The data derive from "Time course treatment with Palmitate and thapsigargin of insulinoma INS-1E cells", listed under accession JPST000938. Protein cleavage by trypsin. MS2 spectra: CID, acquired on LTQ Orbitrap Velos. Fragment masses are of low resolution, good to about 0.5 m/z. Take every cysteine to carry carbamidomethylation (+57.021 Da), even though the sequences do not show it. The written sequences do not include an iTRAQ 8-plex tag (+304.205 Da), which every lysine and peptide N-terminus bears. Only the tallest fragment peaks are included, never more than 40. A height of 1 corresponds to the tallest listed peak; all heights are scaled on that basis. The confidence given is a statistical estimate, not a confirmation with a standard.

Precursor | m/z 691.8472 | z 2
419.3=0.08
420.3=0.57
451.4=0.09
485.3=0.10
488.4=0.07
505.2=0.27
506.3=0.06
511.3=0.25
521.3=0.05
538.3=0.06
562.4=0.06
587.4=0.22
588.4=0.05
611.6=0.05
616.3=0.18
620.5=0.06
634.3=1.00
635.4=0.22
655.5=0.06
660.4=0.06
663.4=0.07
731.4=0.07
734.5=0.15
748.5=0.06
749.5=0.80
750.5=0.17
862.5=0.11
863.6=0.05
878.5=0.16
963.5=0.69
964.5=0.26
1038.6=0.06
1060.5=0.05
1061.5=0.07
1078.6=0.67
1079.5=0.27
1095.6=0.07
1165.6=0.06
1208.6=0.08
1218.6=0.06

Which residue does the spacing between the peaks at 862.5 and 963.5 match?
The residue mass of threonine (T) is 101.0, which matches the gap of 101.0.

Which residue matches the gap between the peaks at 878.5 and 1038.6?
For a gap of 160.1, the match is cysteine (C) with carbamidomethylation, with residue mass 160.0.

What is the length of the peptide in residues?
Residue count: 9.

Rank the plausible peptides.
- DTLDECGLR, probability 99%

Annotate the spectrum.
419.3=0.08 ?
420.3=0.57 b1
451.4=0.09 ?
485.3=0.10 ?
488.4=0.07 y4-NH3
505.2=0.27 y4
506.3=0.06 y4 isotope
511.3=0.25 ?
521.3=0.05 b2
538.3=0.06 ?
562.4=0.06 ?
587.4=0.22 ?
588.4=0.05 ?
611.6=0.05 ?
616.3=0.18 b3-H2O or y5-H2O
620.5=0.06 ?
634.3=1.00 y5
635.4=0.22 y5 isotope
655.5=0.06 ?
660.4=0.06 ?
663.4=0.07 ?
731.4=0.07 ?
734.5=0.15 ?
748.5=0.06 ?
749.5=0.80 y6 or b4
750.5=0.17 ?
862.5=0.11 y7
863.6=0.05 y7 isotope
878.5=0.16 b5
963.5=0.69 y8
964.5=0.26 y8 isotope
1038.6=0.06 b6
1060.5=0.05 ?
1061.5=0.07 ?
1078.6=0.67 ?
1079.5=0.27 ?
1095.6=0.07 b7
1165.6=0.06 ?
1208.6=0.08 b8
1218.6=0.06 ?

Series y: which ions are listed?
y4, y5, y7 and y8.

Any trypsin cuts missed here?
No missed sites.

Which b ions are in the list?
b1, b2, b5, b6, b7 and b8.